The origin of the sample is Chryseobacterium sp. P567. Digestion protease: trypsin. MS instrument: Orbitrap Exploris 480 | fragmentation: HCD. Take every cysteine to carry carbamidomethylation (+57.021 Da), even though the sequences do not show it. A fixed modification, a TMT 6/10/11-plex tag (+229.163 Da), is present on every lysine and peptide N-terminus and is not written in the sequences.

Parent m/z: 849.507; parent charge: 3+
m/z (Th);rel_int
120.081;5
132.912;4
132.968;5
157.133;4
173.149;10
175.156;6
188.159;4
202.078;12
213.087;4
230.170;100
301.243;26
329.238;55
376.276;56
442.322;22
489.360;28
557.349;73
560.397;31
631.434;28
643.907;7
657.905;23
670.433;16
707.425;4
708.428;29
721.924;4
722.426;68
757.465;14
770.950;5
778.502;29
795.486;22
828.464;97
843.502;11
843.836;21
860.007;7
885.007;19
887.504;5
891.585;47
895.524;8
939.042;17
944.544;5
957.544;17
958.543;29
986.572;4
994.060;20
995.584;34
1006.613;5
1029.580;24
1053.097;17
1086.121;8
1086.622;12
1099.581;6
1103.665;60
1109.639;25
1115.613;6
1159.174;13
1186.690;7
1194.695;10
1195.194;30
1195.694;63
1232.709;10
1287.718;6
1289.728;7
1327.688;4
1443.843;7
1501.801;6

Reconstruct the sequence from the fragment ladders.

For the precursor at m/z 849.507 in charge state 3+, the neutral mass is 2545.499 Da.

y ladder, read from the C-terminal end, beginning with water plus a proton (19.018):
y1 376.276: +357.258 = K(+229.16)
y2 489.360: +113.084 = L/I
y3 560.397: +71.037 = A
y4 631.434: +71.037 = A
y5 778.502: +147.068 = F
y6 891.585: +113.083 = L/I
y7 1006.613: +115.028 = D
y8 1103.665: +97.052 = P
y9 1232.709: +129.044 = E
Gap from the last y ion to MH+: 1313.80 = a gap, left open

b series (read from the N-terminus; start 1.007, a proton):
b1 329.238: +328.231 = V with the terminal +229.16
b2 442.322: +113.084 = L/I
b3 557.349: +115.027 = D
b4 670.433: +113.084 = L/I
b5 757.465: +87.032 = S
b7 957.544: +200.079 = possibly A + E
b9 1443.843: +486.299 = possibly E + K(+229.16)

From b 957.544, y 1232.709 and the neutral mass: 357.26 = K(+229.16)

Putting the steps together: VLDLS<200.079>KEPDLFAALK. This is not a full sequence. Mass does not tell L from I, so L stands for either.

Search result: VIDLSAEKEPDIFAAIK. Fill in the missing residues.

AE accounts for the 200.079 gap (calc. 200.080).
The whole peptide comes to 2545.498 Da, against 2545.499 measured.

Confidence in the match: 99%
Interpreted peaks:
230.170: whole tag
828.464: b11++
557.349: b3+
722.426: b9++
1103.665: y8+
376.276: y1+
329.238: b1+
891.585: y6+
995.584: y14++
560.397: y3+
958.543: b13++
778.502: y5+
489.360: y2+
631.434: y4+
301.243: a1+
1109.639: y16++
1029.580: b15++
657.905: b8++
442.322: b2+
795.486: y10++
843.836: prec-NH3+++
994.060: b14++
885.007: b12++
1053.097: y15++
939.042: y13++
957.544: b7+
670.433: b4+
757.465: b5+
1086.622: b16++ 13C
843.502: prec-H2O+++
1232.709: y9+
1086.121: b16++
895.524: y12++
1443.843: b9+
860.007: y11++
120.081: immonium F
1006.613: y7+
770.950: b10++
213.087: internal PD
986.572: y14-H2O++